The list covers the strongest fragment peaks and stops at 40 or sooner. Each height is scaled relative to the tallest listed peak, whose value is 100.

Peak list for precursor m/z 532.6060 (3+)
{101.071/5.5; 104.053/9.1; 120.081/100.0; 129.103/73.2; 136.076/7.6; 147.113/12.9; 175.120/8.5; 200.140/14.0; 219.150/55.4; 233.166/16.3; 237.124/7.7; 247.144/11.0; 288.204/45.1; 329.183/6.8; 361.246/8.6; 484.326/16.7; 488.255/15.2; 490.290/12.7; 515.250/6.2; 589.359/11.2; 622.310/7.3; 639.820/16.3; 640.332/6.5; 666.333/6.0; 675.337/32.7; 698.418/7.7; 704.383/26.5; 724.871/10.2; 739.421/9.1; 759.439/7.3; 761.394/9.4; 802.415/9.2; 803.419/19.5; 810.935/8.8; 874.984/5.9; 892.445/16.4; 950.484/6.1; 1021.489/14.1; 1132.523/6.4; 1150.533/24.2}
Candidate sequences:
1) FVAKEEGMDVETLK | 99%
Calculated mass: 1594.7913 Da; Protein match: Phosphomethylpyrimidine synthase (thiC, P61428); Organism: Methanococcus maripaludis; Residues the ladder does not order: G7-M8, T12-L13
Ions assigned: 120.081: immonium F; 129.103: y1-H2O+; 219.150: a2+; 675.337: y12++; 704.383: y6+; 1150.533: y10+; 892.445: y8+; 639.820: y11++; 1021.489: y9+; 200.140: internal-AK; 147.113: y1+; 490.290: y4+; 589.359: y5+; 247.144: b2+; 724.871: y13++; 104.053: immonium M; 361.246: y3+; 329.183: internal-AKE; 1132.523: y10-H2O+; 666.333: y12-H2O++

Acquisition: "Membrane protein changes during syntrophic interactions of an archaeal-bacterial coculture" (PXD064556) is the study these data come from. Species listed for the study: Nitratidesulfovibrio vulgaris str. Hildenborough and Methanococcus maripaludis S2. Digestion was done with trypsin. Fragment spectra were generated by HCD and measured on Orbitrap Exploris 480.